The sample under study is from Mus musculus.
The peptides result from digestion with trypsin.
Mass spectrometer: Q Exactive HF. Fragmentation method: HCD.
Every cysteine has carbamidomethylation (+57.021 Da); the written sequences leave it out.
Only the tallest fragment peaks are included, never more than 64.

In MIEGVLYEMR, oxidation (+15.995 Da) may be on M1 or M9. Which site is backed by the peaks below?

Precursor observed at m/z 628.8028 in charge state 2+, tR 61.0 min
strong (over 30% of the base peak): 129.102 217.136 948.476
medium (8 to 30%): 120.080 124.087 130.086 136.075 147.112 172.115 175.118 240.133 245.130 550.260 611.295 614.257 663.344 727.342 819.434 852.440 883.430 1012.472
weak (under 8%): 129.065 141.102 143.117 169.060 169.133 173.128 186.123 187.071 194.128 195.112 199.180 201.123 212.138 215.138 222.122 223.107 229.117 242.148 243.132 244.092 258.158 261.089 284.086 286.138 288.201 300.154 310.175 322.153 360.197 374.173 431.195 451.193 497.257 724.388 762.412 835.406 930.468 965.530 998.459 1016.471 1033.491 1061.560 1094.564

M9 bears the modification, and the peptide is MIEGVLYEM[+15.9949]R. What is seen for b2+ at 245.130, y5+ at 727.342 and y8+ at 1012.472 fits M9 and does not fit M1.

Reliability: 0.99
Assigned peaks:
175.12: y1+
322.15: y2+
451.19: y3+
614.26: y4+
727.34: y5+
883.43: y7+
1012.47: y8+
245.13: b2+
374.17: b3+
431.20: b4+
550.26: y4-CH4SO+
663.34: y5-CH4SO+
762.41: y6-CH4SO+
819.43: y7-CH4SO+
948.48: y8-CH4SO+
1061.56: y9-CH4SO+
217.14: a2+
286.14: int(EGV)
300.15: int(IEG)
136.08: Y immonium